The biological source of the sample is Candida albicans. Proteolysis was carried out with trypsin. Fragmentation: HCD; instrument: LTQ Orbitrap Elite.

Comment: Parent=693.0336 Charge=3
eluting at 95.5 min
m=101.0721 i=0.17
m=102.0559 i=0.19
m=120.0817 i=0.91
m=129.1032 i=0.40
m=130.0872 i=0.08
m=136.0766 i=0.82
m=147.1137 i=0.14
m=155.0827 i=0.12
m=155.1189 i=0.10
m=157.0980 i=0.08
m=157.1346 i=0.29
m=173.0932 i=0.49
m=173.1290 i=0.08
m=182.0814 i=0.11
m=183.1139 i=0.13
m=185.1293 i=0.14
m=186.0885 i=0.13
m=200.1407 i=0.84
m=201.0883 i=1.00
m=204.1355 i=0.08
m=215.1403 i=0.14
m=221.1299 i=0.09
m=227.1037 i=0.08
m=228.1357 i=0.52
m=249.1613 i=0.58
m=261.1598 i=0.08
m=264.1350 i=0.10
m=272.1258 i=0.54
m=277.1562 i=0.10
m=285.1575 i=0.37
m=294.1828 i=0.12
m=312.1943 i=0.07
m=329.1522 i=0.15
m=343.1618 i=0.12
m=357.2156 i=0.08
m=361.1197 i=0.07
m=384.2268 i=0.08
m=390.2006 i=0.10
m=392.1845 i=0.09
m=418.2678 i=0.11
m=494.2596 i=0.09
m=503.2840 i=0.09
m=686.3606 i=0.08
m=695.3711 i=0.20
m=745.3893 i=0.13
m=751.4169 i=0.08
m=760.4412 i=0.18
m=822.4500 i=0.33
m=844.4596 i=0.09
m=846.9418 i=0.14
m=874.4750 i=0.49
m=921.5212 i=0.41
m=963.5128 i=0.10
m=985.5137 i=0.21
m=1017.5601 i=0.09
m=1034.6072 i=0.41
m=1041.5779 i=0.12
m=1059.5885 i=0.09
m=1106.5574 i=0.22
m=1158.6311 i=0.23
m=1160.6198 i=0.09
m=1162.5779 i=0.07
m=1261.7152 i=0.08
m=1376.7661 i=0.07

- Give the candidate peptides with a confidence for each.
  AEAIANMDNIIVATRPSYK, probability 0.99

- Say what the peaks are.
  102.0559 immonium E
129.1032 y1-18
130.0872 y1-17
136.0766 immonium Y
147.1137 y1
173.0932 a2
201.0883 b2
272.1258 b3
343.1618 internal DNI
361.1197 internal NMD
494.2596 y4
745.3893 y13-18^2
751.4169 y6
822.4500 y7
846.9418 y15^2
921.5212 y8
1034.6072 y9
1376.7661 y12
Likely interfering peptide: YIDFVNQLGEGK, charge 2, m/z 691.86; its peaks: y2 204.1355, b2 277.1562, y4 390.2006, b3 392.1845, y5 503.2840, y8 844.4596, y10 1106.5574